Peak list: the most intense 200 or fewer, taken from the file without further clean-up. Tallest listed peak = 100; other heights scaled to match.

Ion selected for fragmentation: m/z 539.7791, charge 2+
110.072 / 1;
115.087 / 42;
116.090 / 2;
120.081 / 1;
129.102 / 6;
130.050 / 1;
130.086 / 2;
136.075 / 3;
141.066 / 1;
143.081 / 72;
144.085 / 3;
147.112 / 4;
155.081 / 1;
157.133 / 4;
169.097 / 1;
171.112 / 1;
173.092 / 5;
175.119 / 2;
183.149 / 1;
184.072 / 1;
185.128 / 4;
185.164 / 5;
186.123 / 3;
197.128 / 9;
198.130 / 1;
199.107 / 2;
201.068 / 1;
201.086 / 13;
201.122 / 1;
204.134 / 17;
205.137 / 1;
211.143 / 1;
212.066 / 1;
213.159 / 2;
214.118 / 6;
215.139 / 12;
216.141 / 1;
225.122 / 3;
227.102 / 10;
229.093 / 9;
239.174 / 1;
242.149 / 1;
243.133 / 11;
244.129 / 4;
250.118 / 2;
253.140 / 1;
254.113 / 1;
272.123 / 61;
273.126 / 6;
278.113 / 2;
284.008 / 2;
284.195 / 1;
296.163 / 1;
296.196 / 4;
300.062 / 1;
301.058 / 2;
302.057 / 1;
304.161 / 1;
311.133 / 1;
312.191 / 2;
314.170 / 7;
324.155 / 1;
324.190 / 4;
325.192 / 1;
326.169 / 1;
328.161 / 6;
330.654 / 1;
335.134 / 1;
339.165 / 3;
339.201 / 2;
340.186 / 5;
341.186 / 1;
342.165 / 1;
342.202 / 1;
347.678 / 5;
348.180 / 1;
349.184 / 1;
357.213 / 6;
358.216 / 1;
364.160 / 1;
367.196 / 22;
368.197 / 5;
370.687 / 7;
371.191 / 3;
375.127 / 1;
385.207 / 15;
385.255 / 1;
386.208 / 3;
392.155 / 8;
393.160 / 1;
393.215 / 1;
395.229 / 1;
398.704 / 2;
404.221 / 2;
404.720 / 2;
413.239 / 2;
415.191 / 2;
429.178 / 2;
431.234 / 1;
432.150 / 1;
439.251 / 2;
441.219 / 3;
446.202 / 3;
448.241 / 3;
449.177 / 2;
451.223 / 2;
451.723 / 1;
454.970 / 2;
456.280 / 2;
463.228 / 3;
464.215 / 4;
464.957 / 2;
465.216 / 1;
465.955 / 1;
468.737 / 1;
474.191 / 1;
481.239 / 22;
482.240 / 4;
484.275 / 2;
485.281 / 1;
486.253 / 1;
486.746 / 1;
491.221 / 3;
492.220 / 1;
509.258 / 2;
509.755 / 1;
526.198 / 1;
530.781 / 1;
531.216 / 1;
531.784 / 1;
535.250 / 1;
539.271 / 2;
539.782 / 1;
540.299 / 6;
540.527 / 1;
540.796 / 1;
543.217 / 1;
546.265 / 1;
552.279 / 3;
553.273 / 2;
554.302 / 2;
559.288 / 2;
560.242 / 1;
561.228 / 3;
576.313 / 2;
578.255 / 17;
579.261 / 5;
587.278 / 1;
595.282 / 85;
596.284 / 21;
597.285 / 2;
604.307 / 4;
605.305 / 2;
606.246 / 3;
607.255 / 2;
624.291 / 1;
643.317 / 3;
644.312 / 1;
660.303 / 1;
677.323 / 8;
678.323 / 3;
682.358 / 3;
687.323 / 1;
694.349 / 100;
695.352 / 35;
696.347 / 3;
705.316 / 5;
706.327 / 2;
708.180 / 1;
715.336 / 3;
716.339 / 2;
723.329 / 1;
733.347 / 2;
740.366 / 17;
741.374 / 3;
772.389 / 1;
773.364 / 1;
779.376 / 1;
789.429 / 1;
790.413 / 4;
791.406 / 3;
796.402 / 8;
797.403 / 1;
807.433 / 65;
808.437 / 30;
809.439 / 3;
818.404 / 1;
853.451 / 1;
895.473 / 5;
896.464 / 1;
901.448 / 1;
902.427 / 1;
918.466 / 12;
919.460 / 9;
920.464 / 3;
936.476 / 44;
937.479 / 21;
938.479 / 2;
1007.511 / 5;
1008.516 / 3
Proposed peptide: AAELVNNYGK (99%)
PTMs: none
Mass error: -1.7 ppm
Matched intensity: 80%
Bond coverage: 9 of 9
Taxon: Homo sapiens
Observed mass: 1077.544 Da
Fragment matches: 115.087 a2, 116.090 a2+i, 129.102 y1-18, 130.086 y1-17, 136.075 imm(Y), 143.081 b2, 144.085 b2+i, 147.112 y1, 173.092 internal AE-28, 185.164 internal LV-28, 186.123 y2-18, 201.086 internal AE, 204.134 y2, 205.137 y2+i, 213.159 internal LV, 214.118 internal VN, 215.139 internal EL-28, 216.141 internal EL-28+i, 225.122 internal EL-18, 229.093 internal NN, 243.133 internal EL, 244.129 a3, 250.118 internal NY-28, 254.113 b3-18, 272.123 b3, 273.126 b3+i, 278.113 internal NY, 314.170 internal AEL, 324.190 internal ELV-18, 325.192 internal ELV-18+i, 328.161 internal VNN, 335.134 internal NYG, 339.165 y6-17^2, 342.202 internal ELV, 347.678 y6^2, 348.180 y6^2+i, 349.184 y3-18, 357.213 a4, 358.216 a4+i, 367.196 y3, 368.197 y3+i, 385.207 b4, 386.208 b4+i, 392.155 internal NNY, 393.160 internal NNY+i, 404.221 y7^2, 404.720 y7^2+i, 413.239 internal AELV, 449.177 internal NNYG, 456.280 a5, 463.228 y4-18, 464.215 y4-17, 465.216 y4-17+i, 468.737 y8^2, 481.239 y4, 482.240 y4+i, 484.275 b5, 485.281 b5+i, 491.221 internal VNNY, 492.220 internal VNNY+i, 539.782 p^2, 578.255 y5-17, 579.261 y5-17+i, 595.282 y5, 596.284 y5+i, 597.285 y5+2i, 677.323 y6-17, 678.323 y6-17+i, 694.349 y6, 695.352 y6+i, 790.413 y7-17, 807.433 y7, 808.437 y7+i, 809.439 y7+2i, 918.466 y8-18, 936.476 y8, 937.479 y8+i, 938.479 y8+2i, 1007.511 y9, 1008.516 y9+i

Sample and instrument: Sample species: Homo sapiens. Peptides were generated by digestion with trypsin. Peptides were fragmented with HCD.